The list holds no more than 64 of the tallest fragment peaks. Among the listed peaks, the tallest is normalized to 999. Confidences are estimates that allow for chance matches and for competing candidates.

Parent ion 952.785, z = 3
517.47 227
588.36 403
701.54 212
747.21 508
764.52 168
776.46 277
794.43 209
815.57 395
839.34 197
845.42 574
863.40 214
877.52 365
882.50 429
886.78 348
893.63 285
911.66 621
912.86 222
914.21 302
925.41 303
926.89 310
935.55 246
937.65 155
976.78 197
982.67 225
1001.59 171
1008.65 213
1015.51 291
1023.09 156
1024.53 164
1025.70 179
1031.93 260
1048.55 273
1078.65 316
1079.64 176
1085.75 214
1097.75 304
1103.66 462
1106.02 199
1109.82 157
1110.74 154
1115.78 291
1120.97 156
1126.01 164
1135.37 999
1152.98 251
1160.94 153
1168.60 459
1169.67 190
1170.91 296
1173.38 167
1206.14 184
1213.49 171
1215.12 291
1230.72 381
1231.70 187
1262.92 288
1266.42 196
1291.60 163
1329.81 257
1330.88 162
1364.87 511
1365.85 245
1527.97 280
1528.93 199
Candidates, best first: {"EIFEQFVDC(cam)PVYVDNDANIAALGEK": "high"}
Chemical formula: C127H190N30O43S; Cleavages seen: 18 of 24; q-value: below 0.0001; From protein: Glucokinase (glk, A0A0H3K8S3); Protein positions: 100-124; Measured neutral mass: 2855.333 Da
What each peak is: y(5) = 517.47 | y(6) = 588.36 | y(7) = 701.54 | y(8) = 815.57 | y(9) = 886.78 | y(10) = 1001.59 | y(11) = 1115.78 | y(12) = 1230.72 | y(13) = 1329.81 | y(14)++ = 747.21 | y(16)++ = 845.42 | y(17)++ = 925.41 | y(18)++ = 982.67 | y(20)++ = 1106.02 | b(6) = 794.43 | b(7) = 893.63 | b(8) = 1008.65 | b(9) = 1168.60 | b(12) = 1527.97 | b(12)++ = 764.52 | b(18)++ = 1078.65 | b(19)++ = 1135.37 | b(20)++ = 1170.91 | b(21)++ = 1206.14 | b(22)++ = 1262.92 | b(23)++ = 1291.60 | b(6)-H2O = 776.46 | y(12) M+1 = 1231.70 | y(13) M+1 = 1330.88 | b(12) M+1 = 1528.93

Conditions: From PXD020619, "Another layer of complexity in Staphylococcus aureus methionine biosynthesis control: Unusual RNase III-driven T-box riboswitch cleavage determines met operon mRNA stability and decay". Organism: Staphylococcus aureus subsp. aureus str. Newman. Conditions of this sample: strain: Newman; material: cells; medium: chemically defined medium without methionine; treatment: methionine addition after methionine deprivation; dose: 10 mM methionine; time: 240 min after methionine addition; method: Orbitrap Elite, label-free. Enzyme used for proteolysis: trypsin. Fragmentation by CID. The fragment scans are low resolution (about ±0.5 m/z).